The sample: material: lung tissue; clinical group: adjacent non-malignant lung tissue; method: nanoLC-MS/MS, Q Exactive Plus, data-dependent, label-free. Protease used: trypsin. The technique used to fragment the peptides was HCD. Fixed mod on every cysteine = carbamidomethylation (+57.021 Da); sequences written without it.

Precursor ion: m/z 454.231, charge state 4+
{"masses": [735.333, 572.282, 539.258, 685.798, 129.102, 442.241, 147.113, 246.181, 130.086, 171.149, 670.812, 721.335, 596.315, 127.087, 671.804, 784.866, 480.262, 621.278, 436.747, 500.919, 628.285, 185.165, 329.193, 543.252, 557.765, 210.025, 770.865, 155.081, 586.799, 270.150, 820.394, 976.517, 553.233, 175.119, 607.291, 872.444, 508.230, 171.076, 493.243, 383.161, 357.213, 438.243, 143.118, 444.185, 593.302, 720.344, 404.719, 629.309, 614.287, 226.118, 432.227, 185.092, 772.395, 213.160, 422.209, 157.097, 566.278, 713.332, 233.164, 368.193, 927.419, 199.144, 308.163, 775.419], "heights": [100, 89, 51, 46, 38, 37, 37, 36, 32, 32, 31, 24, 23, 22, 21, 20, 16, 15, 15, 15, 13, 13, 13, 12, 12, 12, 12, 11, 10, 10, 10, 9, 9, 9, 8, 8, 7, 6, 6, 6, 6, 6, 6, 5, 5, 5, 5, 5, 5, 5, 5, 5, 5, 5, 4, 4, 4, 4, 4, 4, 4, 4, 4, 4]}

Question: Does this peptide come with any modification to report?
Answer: Yes. To report: deamidation on N6.

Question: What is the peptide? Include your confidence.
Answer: VVDRGN[+0.9840]GSRPSSPEEVK - 0.99

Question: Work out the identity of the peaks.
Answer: 147.113 [y1], 246.181 [y2], 872.444 [y8], 586.799 [y11²⁺], 500.919 [y14³⁺], 539.258 [y15³⁺], 572.282 [y16³⁺], 199.144 [b2], 607.291 [b12²⁺], 720.344 [b14²⁺], 784.866 [b15²⁺], 129.102 [y1-H2O], 130.086 [y1-NH3], 357.213 [y3-H2O], 171.149 [a2], 444.185 [DRGN[+0.9840] internal]

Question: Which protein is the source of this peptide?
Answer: Collagen alpha-1(XIV) chain (COL14A1, Q05707), residues 132 to 148.